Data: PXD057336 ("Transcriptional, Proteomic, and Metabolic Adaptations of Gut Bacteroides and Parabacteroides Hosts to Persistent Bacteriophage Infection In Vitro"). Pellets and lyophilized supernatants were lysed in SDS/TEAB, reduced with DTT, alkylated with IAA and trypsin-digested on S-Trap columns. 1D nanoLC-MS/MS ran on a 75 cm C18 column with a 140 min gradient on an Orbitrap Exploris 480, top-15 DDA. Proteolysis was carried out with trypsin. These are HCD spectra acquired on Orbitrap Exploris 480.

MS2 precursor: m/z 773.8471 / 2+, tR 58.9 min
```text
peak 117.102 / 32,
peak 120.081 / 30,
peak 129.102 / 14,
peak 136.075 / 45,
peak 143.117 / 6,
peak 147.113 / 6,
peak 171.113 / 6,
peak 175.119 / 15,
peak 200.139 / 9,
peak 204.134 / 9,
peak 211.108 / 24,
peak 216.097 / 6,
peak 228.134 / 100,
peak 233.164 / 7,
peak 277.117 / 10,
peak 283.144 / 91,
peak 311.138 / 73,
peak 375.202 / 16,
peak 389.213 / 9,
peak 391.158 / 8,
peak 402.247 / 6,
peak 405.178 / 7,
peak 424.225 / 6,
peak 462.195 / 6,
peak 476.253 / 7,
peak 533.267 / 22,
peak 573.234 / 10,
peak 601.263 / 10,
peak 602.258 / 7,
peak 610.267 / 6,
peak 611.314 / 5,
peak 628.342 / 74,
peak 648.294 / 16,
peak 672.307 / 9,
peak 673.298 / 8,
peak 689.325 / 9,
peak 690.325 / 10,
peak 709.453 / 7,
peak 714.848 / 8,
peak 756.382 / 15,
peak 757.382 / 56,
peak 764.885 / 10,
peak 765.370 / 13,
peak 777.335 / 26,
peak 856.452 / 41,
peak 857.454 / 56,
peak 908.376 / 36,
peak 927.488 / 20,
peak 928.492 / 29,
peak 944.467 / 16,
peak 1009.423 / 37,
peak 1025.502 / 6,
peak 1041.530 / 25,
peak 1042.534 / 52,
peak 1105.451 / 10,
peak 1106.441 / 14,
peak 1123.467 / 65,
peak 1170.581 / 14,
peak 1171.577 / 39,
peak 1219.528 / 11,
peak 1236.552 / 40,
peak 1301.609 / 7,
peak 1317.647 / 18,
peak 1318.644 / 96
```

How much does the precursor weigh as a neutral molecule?
1545.680 Da, found by subtracting 1.00728 from the m/z and multiplying the difference by 2.

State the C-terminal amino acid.
That is lysine (K).

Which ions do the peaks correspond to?
120.081 is imm(F), 129.102 is y1-H2O, 136.075 is imm(Y), 147.113 is y1, 204.134 is y2, 283.144 is a2, 311.138 is b2, 389.213 is y4, 424.225 is b3, 476.253 is int FINT, 533.267 is y6, 610.267 is y12-NH3 2+, 648.294 is y7, 777.335 is y8, 908.376 is y9, 1009.423 is y10, 1105.451 is y11-H2O, 1106.441 is y11-NH3, 1123.467 is y11, 1219.528 is y12-NH3, 1236.552 is y12

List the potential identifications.
YFINTMEDGSGQGK (0.99)
Probably co-isolated: VQFENAVEPEQVR (2+), giving 175.119 is y1, 228.134 is b2, 375.202 is b3, 402.247 is y3, 628.342 is y5, 689.325 is b6, 757.382 is y6, 856.452 is y7, 927.488 is y8, 1041.530 is y9, 1170.581 is y10, 1317.647 is y11